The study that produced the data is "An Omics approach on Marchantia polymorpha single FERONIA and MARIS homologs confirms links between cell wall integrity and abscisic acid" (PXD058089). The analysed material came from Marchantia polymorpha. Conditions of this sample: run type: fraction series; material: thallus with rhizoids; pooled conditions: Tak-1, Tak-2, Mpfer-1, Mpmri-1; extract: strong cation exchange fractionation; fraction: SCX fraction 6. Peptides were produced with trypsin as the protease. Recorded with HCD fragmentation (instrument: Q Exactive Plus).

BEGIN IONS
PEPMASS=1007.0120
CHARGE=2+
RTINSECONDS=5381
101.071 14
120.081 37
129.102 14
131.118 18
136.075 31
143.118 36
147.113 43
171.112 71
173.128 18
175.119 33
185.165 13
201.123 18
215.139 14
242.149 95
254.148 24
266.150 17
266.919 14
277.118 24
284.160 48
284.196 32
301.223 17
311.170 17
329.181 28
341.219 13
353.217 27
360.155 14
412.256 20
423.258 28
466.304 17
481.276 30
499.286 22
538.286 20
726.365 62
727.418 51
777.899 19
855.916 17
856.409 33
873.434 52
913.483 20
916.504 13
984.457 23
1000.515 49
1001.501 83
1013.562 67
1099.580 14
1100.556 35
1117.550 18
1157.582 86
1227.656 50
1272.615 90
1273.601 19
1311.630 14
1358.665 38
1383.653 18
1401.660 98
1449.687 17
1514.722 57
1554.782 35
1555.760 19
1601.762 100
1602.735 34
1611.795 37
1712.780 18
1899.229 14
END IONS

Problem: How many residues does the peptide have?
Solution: It contains 18 residues.

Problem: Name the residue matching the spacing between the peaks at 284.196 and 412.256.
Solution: It works out to 128.060, which fits glutamine (Q) (residue mass 128.059).

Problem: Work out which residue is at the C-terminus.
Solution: K, that is, lysine.

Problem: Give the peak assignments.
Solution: 147.113 [y1]; 423.258 [y3]; 538.286 [y4]; 726.365 [y6]; 873.434 [y7]; 1001.501 [y8]; 1100.556 [y9]; 1157.582 [y10]; 1272.615 [y11]; 1401.660 [y12]; 1514.722 [y13]; 1601.762 [y14]; 171.112 [b2]; 284.196 [b3]; 412.256 [b4]; 499.286 [b5]; 129.102 [y1-18]; 856.409 [y7-17]; 984.457 [y8-17]; 1383.653 [y12-18]; 1712.780 [y15-17]; 481.276 [b5-18]; 143.118 [a2]; 173.128 [internal-SL-28]; 201.123 [internal-SL]; 242.149 [internal-IQ]; 311.170 [internal-IQS-18]; 329.181 [internal-IQS]; 341.219 [internal-VIQ]; 101.071 [Imm-Q]; 120.081 [Imm-F]; 136.075 [Imm-Y]

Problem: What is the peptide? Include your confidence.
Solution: AVIQSLEDGVQFSTDYLK
Conf.: 0.99